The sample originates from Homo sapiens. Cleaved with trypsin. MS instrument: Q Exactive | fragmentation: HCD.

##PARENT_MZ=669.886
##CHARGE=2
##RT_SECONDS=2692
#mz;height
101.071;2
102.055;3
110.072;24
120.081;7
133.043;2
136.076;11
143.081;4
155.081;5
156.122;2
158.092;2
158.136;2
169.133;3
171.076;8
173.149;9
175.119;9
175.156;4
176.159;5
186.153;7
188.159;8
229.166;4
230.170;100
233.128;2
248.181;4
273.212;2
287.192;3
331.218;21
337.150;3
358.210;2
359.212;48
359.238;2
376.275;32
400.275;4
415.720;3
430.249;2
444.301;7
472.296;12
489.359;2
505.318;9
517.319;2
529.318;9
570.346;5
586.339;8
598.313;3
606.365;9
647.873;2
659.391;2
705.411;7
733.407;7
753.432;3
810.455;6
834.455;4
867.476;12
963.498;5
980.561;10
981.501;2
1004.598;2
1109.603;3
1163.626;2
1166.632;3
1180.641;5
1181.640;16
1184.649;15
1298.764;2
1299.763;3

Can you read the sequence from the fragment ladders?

The neutral mass calculated from the precursor m/z 669.886 and charge 2+ is 1337.757 Da.

y series, C-terminal residue first, counted from water plus a proton (19.018):
y1 376.275: +357.257 = K(+229.16)
y2 505.318: +129.043 = E
y3 606.365: +101.047 = T
y4 753.432: +147.067 = F
y5 810.455: +57.023 = G
y6 867.476: +57.021 = G
y7 980.561: +113.085 = L/I
MH+ exceeds the last y ion by 358.20, corresponding to E with the terminal +229.16

b series | from N-terminus | start H+ (1.007):
b1 359.212: +358.205 = E with the terminal +229.16
b2 472.296: +113.084 = L/I
b3 529.318: +57.022 = G
b4 586.339: +57.021 = G
b5 733.407: +147.068 = F
b6 834.455: +101.048 = T
b7 963.498: +129.043 = E
The gap from the last b ion to the whole peptide (MH+, less water) is 357.26, which corresponds to K(+229.16)

Peptide matched to the spectrum: [TMT6plex]-ELGGFTEK[TMT6plex], computed mass 1337.760 Da. These steps cannot tell L from I.

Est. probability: 0.99
Interpreted peaks:
m/z 376.275: y1
m/z 505.318: y2
m/z 606.365: y3
m/z 753.432: y4
m/z 810.455: y5
m/z 867.476: y6
m/z 980.561: y7
m/z 359.212: b1
m/z 472.296: b2
m/z 529.318: b3
m/z 586.339: b4
m/z 733.407: b5
m/z 834.455: b6
m/z 963.498: b7
m/z 331.218: a1
m/z 444.301: a2
m/z 705.411: a5
m/z 102.055: imm. E
m/z 120.081: imm. F
m/z 230.170: whole tag